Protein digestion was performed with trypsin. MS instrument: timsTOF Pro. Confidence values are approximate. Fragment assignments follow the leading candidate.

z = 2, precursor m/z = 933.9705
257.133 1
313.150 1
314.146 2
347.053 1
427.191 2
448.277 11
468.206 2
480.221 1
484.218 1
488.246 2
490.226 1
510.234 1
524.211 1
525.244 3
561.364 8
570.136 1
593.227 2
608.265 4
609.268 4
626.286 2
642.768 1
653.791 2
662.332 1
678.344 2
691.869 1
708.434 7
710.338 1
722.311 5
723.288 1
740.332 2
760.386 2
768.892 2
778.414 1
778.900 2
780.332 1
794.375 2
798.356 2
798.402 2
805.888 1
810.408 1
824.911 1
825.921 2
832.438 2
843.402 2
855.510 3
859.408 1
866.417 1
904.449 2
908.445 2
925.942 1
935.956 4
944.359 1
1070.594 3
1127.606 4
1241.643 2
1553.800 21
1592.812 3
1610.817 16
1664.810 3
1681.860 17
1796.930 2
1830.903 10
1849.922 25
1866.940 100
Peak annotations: 1866.940 is prec; 1553.800 is y14; 1681.860 is y16; 1610.817 is y15; 448.277 is y4; 561.364 is y5; 708.434 is y6; 722.311 is b8-H2O; 609.268 is b7-NH3; 1127.606 is y10; 1664.810 is y16-NH3; 1070.594 is y9; 1592.812 is y15-H2O; 855.510 is y7; 525.244 is b6; 832.438 is y16-H2O 2+; 768.892 is y14-NH3 2+; 740.332 is b8; 1241.643 is y11; 314.146 is b4; 427.191 is int PNTN; 626.286 is b7; 484.218 is int PNTNG; 510.234 is int SQFF; 313.150 is int PNT; 780.332 is b9-NH3
Peptide candidates: {"ANAGPNTNGSQFFITTVK": "firm, 99%"}
Mods: none; Precursor error: -0.4 ppm; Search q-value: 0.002; Precursor neutral mass: 1865.926 Da; Termini: one end was not made by the enzyme; Residues whose order the peaks leave open: A1-N2, P5-N6, S10-Q11, T15-K18